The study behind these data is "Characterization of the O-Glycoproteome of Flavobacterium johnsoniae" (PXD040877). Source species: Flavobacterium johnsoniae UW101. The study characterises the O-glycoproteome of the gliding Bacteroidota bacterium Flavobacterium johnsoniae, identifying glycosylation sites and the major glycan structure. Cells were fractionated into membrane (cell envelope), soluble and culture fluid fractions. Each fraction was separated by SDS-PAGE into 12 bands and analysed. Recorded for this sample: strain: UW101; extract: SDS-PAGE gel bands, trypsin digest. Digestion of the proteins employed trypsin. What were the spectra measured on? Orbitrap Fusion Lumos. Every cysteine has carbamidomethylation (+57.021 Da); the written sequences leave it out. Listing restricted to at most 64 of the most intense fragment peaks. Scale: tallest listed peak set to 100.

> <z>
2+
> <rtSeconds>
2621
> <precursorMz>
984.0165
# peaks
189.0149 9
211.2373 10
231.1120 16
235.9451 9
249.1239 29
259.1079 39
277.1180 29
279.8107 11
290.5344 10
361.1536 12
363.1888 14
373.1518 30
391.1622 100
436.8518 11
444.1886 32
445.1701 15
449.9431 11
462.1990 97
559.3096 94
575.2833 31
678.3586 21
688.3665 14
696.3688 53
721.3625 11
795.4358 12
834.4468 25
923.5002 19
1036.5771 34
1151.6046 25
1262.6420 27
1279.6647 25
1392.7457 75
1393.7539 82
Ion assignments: a(2) at 249.1239 | b(2)-H2O at 259.1079 | b(2) at 277.1180 | y(3) at 363.1888 | b(3)-H2O at 373.1518 | b(3) at 391.1622 | b(4)-H2O at 444.1886 | b(4)-NH3 at 445.1701 | b(4) at 462.1990 | y(5) at 559.3096 | b(5) at 575.2833 | y(6)-H2O at 678.3586 | b(6) at 688.3665 | y(6) at 696.3688 | y(7) at 795.4358 | y(8) at 923.5002 | y(9) at 1036.5771 | y(10) at 1151.6046 | y(11)-NH3 at 1262.6420 | y(11) at 1279.6647 | y(12) at 1392.7457 | y(12) 13C at 1393.7539
Peptide call: [Acetyl]-SFNAILQDIQVHPVTDK, probability 0.85
Modified residues: acetylation on the N-terminus; Calculated monoisotopic mass: 1966.0160 Da; Error: +1.2 ppm; Backbone bonds with an ion: 12 of 16; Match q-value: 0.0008; Protein match: Large ribosomal subunit protein bL25 (rplY, A5FKV4); Taxon: Flavobacterium johnsoniae; Residues whose order the peaks leave open: S1-F2, P13-V14, T15-K17